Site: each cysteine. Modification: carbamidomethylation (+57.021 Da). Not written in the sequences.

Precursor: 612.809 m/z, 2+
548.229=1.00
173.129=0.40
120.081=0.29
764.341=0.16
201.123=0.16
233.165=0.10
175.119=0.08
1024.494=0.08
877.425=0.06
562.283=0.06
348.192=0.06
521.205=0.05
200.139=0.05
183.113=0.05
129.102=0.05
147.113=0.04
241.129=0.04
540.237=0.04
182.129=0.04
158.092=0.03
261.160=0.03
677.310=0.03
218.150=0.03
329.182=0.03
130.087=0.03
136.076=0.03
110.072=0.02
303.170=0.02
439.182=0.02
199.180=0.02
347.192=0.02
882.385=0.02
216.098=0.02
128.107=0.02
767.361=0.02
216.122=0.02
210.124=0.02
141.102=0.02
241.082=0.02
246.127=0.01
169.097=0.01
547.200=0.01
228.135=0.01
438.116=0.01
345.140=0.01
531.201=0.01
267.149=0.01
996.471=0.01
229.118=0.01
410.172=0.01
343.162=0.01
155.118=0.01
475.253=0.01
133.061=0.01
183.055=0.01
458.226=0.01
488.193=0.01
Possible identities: {"SIFLSDSQEAK": 0.99}
Modified residues: none | Elemental formula: C53H85N13O20 | Calculated mass: 1223.6034 Da | Cleavages seen: 9 of 10 | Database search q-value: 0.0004 | Protein match: Conserved oligomeric Golgi complex subunit 8 (LOC118268922, A0A2H1X0R0) | Protein positions: 293-303 | Organism: Spodoptera frugiperda | Neutral mass: 1223.603 Da | Order not fixed by the main ion series: S1-I2
Marked peaks:
F immonium: 120.081
y1-H2O: 129.102
y1-NH3: 130.087
y1: 147.113
a2: 173.129
b2-H2O: 183.113
y2-H2O: 200.139
b2: 201.123
SQ internal: 216.098
y2: 218.150
IF-CO internal: 233.165
IF internal: 261.160
y3-H2O: 329.182
SQE internal: 345.140
y3: 347.192
b3: 348.192
y4-NH3: 458.226
y4: 475.253
y5: 562.283
y6: 677.310
y7: 764.341
y8: 877.425
y9: 1024.494

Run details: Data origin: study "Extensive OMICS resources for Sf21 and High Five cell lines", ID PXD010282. Organisms in this study: Spodoptera frugiperda and Trichoplusia ni. Recorded for this sample: strain: Sf21; material: cells; extract: tryptic peptides, high pH reversed-phase prefractionated; method: MaxQuant Andromeda peak list, HCD FTMS. The protease here was trypsin. Processing: isotope clusters collapsed and converted to charge 1; other peaks left as measured.